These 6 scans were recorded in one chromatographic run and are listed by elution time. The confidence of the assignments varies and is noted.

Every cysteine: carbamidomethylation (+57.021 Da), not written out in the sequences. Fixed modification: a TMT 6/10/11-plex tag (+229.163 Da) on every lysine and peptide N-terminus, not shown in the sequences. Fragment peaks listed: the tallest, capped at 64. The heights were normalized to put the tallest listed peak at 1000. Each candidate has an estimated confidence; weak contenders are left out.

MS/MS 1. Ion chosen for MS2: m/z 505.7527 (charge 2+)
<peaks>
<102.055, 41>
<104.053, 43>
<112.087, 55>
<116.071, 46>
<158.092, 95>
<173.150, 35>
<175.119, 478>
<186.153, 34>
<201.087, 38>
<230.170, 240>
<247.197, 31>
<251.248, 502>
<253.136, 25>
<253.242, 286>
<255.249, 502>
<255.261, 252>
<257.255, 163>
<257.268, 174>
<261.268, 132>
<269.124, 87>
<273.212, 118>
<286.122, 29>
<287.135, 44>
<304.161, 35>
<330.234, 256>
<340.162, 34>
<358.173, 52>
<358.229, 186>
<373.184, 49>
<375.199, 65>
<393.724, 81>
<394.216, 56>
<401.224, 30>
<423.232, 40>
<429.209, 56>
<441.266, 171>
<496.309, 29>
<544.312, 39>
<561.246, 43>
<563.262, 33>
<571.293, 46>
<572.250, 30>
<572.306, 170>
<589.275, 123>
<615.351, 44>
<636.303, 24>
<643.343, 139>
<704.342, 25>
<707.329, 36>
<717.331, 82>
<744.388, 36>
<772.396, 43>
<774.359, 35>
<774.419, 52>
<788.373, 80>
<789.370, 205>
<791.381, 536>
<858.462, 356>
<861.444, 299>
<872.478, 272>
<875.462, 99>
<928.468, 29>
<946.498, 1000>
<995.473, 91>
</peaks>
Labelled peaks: no ion series assigned
Match: no confident match

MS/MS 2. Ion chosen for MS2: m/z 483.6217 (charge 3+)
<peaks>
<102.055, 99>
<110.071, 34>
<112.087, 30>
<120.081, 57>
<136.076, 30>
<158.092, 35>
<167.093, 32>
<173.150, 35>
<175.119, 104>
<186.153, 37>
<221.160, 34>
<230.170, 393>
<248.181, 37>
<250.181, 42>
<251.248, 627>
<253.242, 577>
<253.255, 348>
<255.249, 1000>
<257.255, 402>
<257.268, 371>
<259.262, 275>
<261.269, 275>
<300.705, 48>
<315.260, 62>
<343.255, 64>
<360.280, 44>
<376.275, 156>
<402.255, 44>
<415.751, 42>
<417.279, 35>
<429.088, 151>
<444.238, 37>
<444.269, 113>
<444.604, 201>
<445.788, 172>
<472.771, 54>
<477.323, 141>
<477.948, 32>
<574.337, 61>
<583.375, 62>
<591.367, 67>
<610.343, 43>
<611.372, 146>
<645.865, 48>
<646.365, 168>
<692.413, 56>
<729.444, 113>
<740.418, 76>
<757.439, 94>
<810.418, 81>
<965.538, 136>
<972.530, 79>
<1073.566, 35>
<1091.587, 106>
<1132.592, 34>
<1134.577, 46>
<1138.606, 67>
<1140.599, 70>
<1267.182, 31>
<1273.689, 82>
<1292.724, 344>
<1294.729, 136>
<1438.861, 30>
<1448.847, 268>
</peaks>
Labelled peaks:
ion	m/z
y1	376.28
y2	477.32
y3	591.37
y4	692.41
b1	343.26
b2++	250.18
b4	757.44
b6	972.53
y3-NH3	574.34
b3-NH3	611.37
b4-NH3	740.42
a1	315.26
a4	729.44
precursor-NH3+++	477.95
precursor	1448.85
Imm-E	102.06
Imm-R-NH3	112.09
intact tag	230.17
Match: IREETNTK
Confidence in the match: 90%

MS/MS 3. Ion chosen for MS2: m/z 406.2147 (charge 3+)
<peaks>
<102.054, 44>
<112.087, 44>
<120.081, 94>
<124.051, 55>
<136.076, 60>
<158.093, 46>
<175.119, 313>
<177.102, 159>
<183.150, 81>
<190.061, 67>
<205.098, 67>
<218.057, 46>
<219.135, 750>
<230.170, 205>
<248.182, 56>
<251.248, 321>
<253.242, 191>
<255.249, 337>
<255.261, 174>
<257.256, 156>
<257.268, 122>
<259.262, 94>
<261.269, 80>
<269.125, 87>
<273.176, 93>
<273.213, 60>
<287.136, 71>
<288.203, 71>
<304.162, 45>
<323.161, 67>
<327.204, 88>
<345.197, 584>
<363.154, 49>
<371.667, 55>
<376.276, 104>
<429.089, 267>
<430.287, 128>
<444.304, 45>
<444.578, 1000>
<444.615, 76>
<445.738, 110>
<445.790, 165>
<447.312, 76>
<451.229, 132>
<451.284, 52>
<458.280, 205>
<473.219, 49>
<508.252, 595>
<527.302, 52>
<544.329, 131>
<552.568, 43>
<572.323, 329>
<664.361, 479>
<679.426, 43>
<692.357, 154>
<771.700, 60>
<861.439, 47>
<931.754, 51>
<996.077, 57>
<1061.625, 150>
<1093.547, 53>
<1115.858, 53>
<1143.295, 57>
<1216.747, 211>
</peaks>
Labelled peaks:
ion	m/z
y1	175.12
y2	304.16
y3	451.23
y4	508.25
y5++	323.16
b1	345.20
b2	458.28
b3	572.32
y1-NH3	158.09
y2-NH3	287.14
y6-NH3++	371.67
b4-NH3	692.36
a2	430.29
a3	544.33
Imm-E	102.05
Imm-R-NH3	112.09
Imm-F	120.08
intact tag	230.17
Match: DLNHGFER
Confidence in the match: 99%

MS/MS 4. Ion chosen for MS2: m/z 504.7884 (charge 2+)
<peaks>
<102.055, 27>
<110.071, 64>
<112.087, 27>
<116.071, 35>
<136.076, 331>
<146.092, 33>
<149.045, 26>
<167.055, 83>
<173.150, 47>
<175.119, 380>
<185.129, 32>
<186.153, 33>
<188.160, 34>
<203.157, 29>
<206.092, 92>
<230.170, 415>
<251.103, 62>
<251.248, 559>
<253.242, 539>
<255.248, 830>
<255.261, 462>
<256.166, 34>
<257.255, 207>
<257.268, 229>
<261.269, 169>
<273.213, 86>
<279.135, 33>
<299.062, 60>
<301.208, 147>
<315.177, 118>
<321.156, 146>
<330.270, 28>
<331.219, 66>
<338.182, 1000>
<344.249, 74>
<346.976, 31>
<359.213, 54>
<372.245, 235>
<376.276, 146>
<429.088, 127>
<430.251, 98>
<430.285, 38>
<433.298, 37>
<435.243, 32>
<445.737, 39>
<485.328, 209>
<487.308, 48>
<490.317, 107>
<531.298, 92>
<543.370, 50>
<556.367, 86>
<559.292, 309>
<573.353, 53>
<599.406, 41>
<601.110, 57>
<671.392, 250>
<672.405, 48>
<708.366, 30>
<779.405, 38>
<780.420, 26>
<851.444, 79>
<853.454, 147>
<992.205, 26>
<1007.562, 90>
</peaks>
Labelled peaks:
ion	m/z
y1	175.12
y2	338.18
y6	708.37
b1	301.21
b2	372.25
b3	485.33
b4	556.37
b5	671.39
y2-NH3	321.16
a1	273.21
a2	344.25
int. ALA	256.17
Imm-R-NH3	112.09
Imm-Y	136.08
intact tag	230.17
Match: AALADYR
Confidence in the match: 75%
Also possible: another sequence or form - 25%

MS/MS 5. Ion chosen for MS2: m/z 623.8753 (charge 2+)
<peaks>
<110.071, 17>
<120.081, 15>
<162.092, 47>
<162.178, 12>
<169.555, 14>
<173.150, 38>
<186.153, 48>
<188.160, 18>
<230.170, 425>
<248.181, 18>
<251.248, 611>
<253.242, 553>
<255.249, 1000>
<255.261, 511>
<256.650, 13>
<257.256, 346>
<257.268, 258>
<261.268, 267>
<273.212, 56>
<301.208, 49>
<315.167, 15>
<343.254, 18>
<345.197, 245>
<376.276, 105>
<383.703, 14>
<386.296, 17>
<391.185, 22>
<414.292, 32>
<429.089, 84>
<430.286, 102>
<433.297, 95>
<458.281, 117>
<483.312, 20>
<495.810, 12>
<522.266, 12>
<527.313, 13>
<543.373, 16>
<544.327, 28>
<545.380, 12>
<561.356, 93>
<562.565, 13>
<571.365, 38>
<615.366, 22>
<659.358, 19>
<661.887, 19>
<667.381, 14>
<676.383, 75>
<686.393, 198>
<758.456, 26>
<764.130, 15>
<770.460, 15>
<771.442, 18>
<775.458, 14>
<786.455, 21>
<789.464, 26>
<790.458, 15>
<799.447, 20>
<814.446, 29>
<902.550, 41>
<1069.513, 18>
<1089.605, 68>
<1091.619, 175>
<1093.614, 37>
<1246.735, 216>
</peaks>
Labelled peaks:
ion	m/z
y1	376.28
y2	433.30
y3	561.36
y4	676.38
y5	789.46
y6	902.55
b1	345.20
b2	458.28
b3	571.37
b4	686.39
b5	814.45
y3-NH3	544.33
y4-NH3	659.36
a2	430.29
a3	543.37
a5	786.46
precursor-NH3++	615.37
precursor	1246.74
intact tag	230.17
Match: DLLDQGK
Confidence in the match: 90%

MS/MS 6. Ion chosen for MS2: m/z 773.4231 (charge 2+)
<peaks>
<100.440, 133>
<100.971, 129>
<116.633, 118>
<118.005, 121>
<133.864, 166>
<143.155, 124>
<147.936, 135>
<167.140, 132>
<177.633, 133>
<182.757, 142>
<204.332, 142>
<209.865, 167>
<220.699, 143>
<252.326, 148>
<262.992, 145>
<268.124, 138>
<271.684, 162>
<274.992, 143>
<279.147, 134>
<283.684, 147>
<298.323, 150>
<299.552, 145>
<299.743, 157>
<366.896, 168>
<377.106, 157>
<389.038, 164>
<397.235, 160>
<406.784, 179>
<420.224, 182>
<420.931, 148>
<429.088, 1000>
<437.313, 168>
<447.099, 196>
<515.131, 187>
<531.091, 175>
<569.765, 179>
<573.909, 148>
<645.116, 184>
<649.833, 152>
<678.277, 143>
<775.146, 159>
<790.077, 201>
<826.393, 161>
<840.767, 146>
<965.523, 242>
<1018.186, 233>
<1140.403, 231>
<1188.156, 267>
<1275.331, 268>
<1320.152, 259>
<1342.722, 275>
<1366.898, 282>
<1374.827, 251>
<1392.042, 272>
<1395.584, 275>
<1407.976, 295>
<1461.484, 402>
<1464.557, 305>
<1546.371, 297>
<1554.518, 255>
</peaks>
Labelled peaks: no ion series assigned
Match: no reliable match

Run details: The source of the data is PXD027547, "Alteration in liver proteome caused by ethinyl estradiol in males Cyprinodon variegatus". The sample analysed here came from Cyprinodon variegatus. Liver proteins extracted in urea/thiourea/CHAPS by sonication, acetone precipitated, trypsin digested, TMT10-plex labelled, pooled, high-pH reversed-phase fractionated into 8 fractions; nanoLC (EASY-nLC) ESI-MS/MS on LTQ Orbitrap Elite. Conditions of this sample: run type: fraction series; material: liver; sex: male; TMT mix: 5 ethinyl estradiol 100 ng/L pools and 5 solvent control (DMSO) pools; time: 7 days exposure. The digest was prepared with trypsin. MS instrument: LTQ Orbitrap Elite.